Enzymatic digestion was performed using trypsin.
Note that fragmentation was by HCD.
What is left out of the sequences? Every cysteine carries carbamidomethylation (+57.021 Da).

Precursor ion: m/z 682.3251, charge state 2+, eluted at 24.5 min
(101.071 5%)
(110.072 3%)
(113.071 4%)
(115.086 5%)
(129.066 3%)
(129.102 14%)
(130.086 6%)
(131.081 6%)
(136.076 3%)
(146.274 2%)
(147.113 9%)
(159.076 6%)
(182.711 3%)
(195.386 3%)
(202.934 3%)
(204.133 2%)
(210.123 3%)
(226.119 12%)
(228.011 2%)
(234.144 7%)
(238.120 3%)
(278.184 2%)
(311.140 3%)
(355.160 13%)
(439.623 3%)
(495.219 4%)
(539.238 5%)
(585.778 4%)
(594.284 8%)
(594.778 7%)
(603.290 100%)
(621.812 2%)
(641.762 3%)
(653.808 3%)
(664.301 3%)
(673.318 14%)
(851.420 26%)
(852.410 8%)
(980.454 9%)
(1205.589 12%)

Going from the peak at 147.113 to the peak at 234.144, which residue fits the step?
The residue mass of serine (S) is 87.032, which matches the gap of 87.031.

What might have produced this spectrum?
GTPQEPRCGFSK - secure, 99%

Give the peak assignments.
101.071  imm. Q
129.102  y1-H2O+
130.086  y1-NH3+
131.081  a2+
147.113  y1+
159.076  b2+
226.119  int PQ
234.144  y2+
238.120  b3-H2O+
355.160  int PQE
495.219  b5-H2O+
594.284  y10-H2O++
594.778  y10-NH3++
603.290  y10++
653.808  y11++
673.318  precursor-H2O++
851.420  y7+
980.454  y8+

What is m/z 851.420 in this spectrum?
That's y7+ at m/z 851.420, in other words the last 7 residues (PRCGFSK), charge 1+.

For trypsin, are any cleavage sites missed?
1, namely after R7.